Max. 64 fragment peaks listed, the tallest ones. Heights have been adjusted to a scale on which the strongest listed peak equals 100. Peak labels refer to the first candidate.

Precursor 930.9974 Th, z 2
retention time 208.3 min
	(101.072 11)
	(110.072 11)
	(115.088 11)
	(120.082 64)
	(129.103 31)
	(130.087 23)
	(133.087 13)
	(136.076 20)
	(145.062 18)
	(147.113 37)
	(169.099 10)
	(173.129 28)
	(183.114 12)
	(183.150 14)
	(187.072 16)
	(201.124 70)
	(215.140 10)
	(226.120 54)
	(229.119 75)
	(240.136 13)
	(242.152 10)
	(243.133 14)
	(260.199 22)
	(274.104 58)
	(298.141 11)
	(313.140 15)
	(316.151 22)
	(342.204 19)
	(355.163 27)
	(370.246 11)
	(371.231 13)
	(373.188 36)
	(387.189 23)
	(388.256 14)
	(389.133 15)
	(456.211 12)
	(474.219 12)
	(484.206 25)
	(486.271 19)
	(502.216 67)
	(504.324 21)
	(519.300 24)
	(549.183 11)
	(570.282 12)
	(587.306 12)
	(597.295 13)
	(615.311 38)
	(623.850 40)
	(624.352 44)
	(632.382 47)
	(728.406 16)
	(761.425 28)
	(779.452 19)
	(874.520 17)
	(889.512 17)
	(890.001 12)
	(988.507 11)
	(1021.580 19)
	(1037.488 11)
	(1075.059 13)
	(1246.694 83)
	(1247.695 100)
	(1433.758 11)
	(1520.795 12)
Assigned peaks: 1247.70 (y10+i); 1246.69 (y10); 229.12 (b2); 201.12 (a2); 120.08 (imm(F)); 274.10 (int. SGE); 632.38 (y5); 624.35 (y10²⁺+i); 623.85 (y10²⁺); 147.11 (y1); 373.19 (int. PQF); 129.10 (y1-H2O); 761.43 (y6); 355.16 (int. EPQ); 519.30 (y4); 130.09 (y1-NH3); 387.19 (int. ISGE); 316.15 (int. DIS); 260.20 (y2); 1021.58 (y8); 342.20 (b3); 486.27 (int. PQFL); 728.41 (int. PQFLEL); 388.26 (y3); 371.23 (y3-NH3); 597.30 (b6-H2O); 370.25 (y3-H2O); 298.14 (int. DIS-H2O); 101.07 (imm(Q))
Ranking:
1) IDISGEPQFLELMQLK: 0.99
PTMs: none
Chemical formula: C84H137N19O26S
Share of listed intensity explained: 62%
From protein: Saccharopine dehydrogenase-like oxidoreductase (SCCPDH, Q8NBX0)
Location: 121-136
Organism: Homo sapiens
Observed mass: 1859.980 Da

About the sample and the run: In terms of species, the sample is from Homo sapiens. Conditions of this sample: method: Q Exactive, LC-MS/MS. MS/MS fragmentation: HCD.